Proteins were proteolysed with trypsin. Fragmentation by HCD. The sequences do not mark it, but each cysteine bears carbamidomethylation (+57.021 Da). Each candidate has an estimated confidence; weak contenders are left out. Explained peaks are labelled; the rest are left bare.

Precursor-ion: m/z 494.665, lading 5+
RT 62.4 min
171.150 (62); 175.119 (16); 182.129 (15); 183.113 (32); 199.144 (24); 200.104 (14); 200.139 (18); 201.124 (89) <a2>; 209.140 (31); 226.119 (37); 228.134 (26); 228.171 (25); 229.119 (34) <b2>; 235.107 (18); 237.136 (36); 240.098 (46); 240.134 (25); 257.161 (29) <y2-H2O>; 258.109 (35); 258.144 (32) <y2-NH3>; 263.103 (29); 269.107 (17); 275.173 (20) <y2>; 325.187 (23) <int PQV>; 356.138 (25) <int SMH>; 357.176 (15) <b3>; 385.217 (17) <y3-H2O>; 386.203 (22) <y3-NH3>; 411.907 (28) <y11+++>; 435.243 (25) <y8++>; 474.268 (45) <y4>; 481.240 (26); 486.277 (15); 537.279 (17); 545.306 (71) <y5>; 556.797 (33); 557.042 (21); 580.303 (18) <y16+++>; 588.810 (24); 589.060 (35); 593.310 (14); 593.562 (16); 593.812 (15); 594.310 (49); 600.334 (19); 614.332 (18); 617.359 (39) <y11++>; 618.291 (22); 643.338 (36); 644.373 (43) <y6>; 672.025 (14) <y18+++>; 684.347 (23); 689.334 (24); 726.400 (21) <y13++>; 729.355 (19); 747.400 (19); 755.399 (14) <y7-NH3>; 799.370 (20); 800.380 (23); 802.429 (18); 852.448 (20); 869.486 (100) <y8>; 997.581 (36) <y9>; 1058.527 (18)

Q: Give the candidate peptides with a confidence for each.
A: VEQVKFDATSMHVKPQVAAQQK [confident, 99%]

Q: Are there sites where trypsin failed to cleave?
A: 1, namely after K5.

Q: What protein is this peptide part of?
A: Villin-1 (VIL1, P09327), residues 370 to 391.

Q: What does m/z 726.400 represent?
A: Peak at m/z 726.400, assigned y13++: the last 13 residues (SMHVKPQVAAQQK), charge 2+.